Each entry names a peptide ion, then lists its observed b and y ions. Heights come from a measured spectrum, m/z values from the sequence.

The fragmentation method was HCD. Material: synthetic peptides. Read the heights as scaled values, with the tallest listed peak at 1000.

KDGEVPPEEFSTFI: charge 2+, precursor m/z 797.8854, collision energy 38
132.102: 140 y1+
244.129: 400 b2+
279.170: 650 y2+
301.151: 50 b3+
362.187: 40 b7++
426.709: 20 b8++
430.193: 230 b4+
491.230: 30 b9++
529.262: 1000 b5+
626.314: 220 b6+
723.367: 20 b7+
852.410: 260 b8+
969.456: 20 y8+
981.452: 450 b9+
1066.509: 180 y9+
1128.521: 70 b10+
1316.600: 30 b12+

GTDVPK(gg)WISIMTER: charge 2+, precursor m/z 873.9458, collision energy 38
175.119: 220 y1+
274.103: 330 b3+
405.209: 70 y3+
536.250: 130 y4+
639.337: 100 y9++
649.334: 80 y5+
687.864: 380 y10++
736.366: 540 y6+
849.450: 500 y7+
1035.529: 1000 y8+
1277.667: 190 y9+
1374.720: 980 y10+

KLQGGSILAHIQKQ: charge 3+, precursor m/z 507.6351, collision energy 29
147.076: 1000 y1+
242.186: 64 b2+
275.171: 96 y2+
327.190: 138 y5++
362.709: 53 y6++
370.245: 32 b3+
403.230: 53 y3+
419.251: 43 y7++
503.296: 149 b10++
516.314: 64 y4+
547.819: 21 y10++
559.838: 53 b11++
571.320: 64 b6+
576.330: 85 y11++
623.867: 128 b12++
640.359: 85 y12++
653.373: 96 y5+
684.404: 106 b7+
687.914: 149 b13++
696.902: 160 y13++
724.410: 85 y6+
797.488: 85 b8+
837.494: 43 y7+
868.525: 181 b9+
1005.584: 32 b10+
1151.653: 21 y11+

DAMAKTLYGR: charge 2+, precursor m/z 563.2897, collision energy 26
175.119: 50 y1+
187.071: 150 b2+
232.140: 90 y2+
318.112: 510 b3+
369.219: 110 y6++
389.149: 270 b4+
395.204: 150 y3+
404.737: 210 y7++
470.258: 540 y8++
505.776: 570 y9++
508.288: 240 y4+
517.244: 40 b5+
609.336: 1000 y5+
618.292: 80 b6+
731.376: 30 b7+
737.430: 600 y6+
808.468: 580 y7+
894.439: 20 b8+
939.508: 130 y8+

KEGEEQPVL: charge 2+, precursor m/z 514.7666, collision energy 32
132.102: 100 y1+
231.170: 20 y2+
258.145: 10 b2+
328.223: 90 y3+
351.159: 130 b6++
399.685: 50 b7++
444.209: 20 b4+
573.251: 110 b5+
701.310: 1000 b6+
798.363: 20 b7+
897.431: 100 b8+

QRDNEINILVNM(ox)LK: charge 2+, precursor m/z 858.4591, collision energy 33
147.113: 476 y1+
260.197: 524 y2+
285.167: 143 b2+
400.194: 143 b3+
407.232: 333 y3+
435.707: 476 b7++
492.249: 762 b8++
521.275: 524 y4+
548.791: 333 b9++
598.325: 143 b10++
620.344: 286 y5+
643.279: 238 b5+
655.347: 95 b11++
728.864: 333 b12++
733.428: 238 y6+
756.363: 286 b6+
870.406: 619 b7+
960.555: 95 y8+
983.490: 952 b8+
1096.575: 1000 b9+
1195.643: 905 b10+
1309.686: 381 b11+

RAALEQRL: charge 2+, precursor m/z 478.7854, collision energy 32
132.102: 150 y1+
299.183: 60 b3+
412.267: 320 b4+
413.238: 270 b7++
416.262: 640 y3+
541.309: 1000 b5+
545.304: 60 y4+
658.388: 100 y5+
669.368: 250 b6+
729.425: 190 y6+
800.462: 430 y7+

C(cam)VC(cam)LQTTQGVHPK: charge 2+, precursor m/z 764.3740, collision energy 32
147.113: 48 y1+
244.166: 468 y2+
260.106: 629 b2+
333.190: 194 y6++
381.224: 258 y3+
420.137: 1000 b3+
480.293: 97 y4+
533.221: 210 b4+
537.314: 242 y5+
634.824: 113 y11++
665.373: 210 y6+
766.421: 290 y7+
867.468: 629 y8+
995.527: 581 y9+
1108.611: 468 y10+
1268.642: 645 y11+

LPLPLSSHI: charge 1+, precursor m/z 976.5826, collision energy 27
269.161: 170 y2+
421.281: 70 b4+
443.225: 120 y4+
534.365: 100 b5+
653.362: 1000 y6+
766.446: 150 y7+
845.488: 260 b8+
863.499: 270 y8+

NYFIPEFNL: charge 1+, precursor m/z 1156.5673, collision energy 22
278.114: 30 b2+
393.213: 20 y3+
425.182: 180 b3+
538.266: 80 b4+
619.309: 1000 y5+
732.393: 70 y6+
879.461: 30 y7+
911.430: 60 b7+
1025.473: 40 b8+

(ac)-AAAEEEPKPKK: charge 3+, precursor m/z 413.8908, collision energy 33
147.113: 450 y1+
185.092: 450 b2+
275.208: 60 y2+
299.208: 190 y5++
372.261: 1000 y3+
428.250: 180 y7++
492.772: 260 y8++
500.355: 150 y4+
528.290: 380 y9++
563.809: 160 y10++
597.408: 960 y5+
726.451: 150 y6+
855.493: 360 y7+
984.536: 180 y8+

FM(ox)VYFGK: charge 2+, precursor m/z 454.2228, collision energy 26
147.113: 140 y1+
204.134: 220 y2+
295.111: 360 b2+
351.203: 270 y3+
380.689: 50 y6++
394.180: 110 b3+
514.266: 310 y4+
557.243: 50 b4+
613.334: 1000 y5+
760.370: 340 y6+

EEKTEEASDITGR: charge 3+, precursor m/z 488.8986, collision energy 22
167.098: 20 y3++
175.119: 20 y1+
223.640: 120 y4++
232.140: 190 y2+
259.092: 40 b2+
281.153: 70 y5++
324.669: 270 y6++
333.188: 1000 y3+
360.188: 80 y7++
373.664: 30 b6++
387.187: 10 b3+
409.182: 70 b7++
446.272: 600 y4+
452.698: 50 b8++
489.230: 410 y9++
510.212: 90 b9++
561.299: 700 y5+
566.754: 20 b10++
603.802: 90 y11++
617.278: 40 b5+
648.331: 620 y6+
668.323: 20 y12++
719.368: 110 y7+
746.320: 80 b6+
817.357: 80 b7+
848.411: 10 y8+
904.389: 20 b8+
1019.416: 120 b9+

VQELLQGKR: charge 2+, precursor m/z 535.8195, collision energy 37
175.119: 230 y1+
228.134: 330 b2+
301.193: 30 y5++
303.214: 20 y2+
357.177: 180 b3+
357.735: 20 y6++
360.235: 190 y3+
422.256: 20 y7++
470.261: 30 b4+
486.285: 40 y8++
488.294: 290 y4+
601.378: 370 y5+
714.462: 420 y6+
843.505: 1000 y7+
971.563: 100 y8+